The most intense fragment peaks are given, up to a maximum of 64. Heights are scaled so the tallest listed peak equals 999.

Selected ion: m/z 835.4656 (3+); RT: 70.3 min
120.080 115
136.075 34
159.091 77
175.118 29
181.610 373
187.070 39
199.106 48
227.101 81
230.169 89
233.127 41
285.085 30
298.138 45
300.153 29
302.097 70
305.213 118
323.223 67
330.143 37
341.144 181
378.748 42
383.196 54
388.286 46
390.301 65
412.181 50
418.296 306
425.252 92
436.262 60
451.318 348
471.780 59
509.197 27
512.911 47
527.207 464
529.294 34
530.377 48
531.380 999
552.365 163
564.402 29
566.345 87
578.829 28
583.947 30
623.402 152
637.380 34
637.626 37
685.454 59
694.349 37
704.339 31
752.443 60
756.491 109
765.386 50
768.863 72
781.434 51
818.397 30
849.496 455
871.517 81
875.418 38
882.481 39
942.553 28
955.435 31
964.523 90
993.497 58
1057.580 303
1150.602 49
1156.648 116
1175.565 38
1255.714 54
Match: (tmtpro)-IIPGADADVVVWDPEATK(tmtpro) - very strong
Elemental formula: C102[13C]14H184N22[15N]4O34
Bond coverage: 16 of 17
Protein match: Dihydropyrimidinase-related protein 5 (DPYSL5, Q9BPU6)
Position in protein: 394-411
Taxon: Homo sapiens
What each peak is:
531.380: b2
527.207: internal PGADAD
849.496: y5
451.318: y1
418.296: b1
1057.580: b8
341.144: internal PGAD
552.365: y2
623.402: y3
305.213: tag ion
1156.648: b9
756.491: b5
425.252: y5(2+)
964.523: y6
227.101: internal PE
871.517: b6
159.091: W immonium
302.097: internal DAD
390.301: a1
752.443: y4
685.454: b4
1255.714: b10
412.181: internal PGADA
1150.602: y7
199.106: internal PE-28
298.138: internal PEA
187.070: internal AD
942.553: b7

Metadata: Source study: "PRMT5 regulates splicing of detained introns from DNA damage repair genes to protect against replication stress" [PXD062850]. This one is from Homo sapiens. The study asks why Merkel cell carcinoma cells are sensitive to PRMT5 inhibition. Cells were treated with a PRMT5 inhibitor for 4, 8 or 12 days and profiled by multiplexed TMT proteomics, alongside CRISPR screening and transcriptome analysis of detained intron splicing. Conditions of this sample: material: Merkel cell carcinoma cells. The protein sample was treated with trypsin for digestion. MS2 spectra: HCD, acquired on Orbitrap Eclipse.